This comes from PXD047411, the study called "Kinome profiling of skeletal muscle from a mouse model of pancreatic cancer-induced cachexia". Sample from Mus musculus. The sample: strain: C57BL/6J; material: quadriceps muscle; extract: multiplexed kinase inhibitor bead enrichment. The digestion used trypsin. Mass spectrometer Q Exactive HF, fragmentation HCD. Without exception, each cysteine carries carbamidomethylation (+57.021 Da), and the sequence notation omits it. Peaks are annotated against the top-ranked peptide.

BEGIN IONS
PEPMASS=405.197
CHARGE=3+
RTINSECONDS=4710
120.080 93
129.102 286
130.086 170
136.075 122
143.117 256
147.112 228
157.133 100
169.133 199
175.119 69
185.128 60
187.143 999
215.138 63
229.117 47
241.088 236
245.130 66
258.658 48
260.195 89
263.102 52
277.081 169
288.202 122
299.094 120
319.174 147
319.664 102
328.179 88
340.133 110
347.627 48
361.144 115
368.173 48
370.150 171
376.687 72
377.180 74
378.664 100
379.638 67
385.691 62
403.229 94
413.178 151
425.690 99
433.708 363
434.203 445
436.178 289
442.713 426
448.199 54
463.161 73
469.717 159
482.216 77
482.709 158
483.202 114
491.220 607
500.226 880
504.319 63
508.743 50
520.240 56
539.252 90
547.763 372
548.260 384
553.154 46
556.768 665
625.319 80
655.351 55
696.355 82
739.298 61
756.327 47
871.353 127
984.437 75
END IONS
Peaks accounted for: no assignments
Assignment: unassigned
Measured neutral mass: 1212.569 Da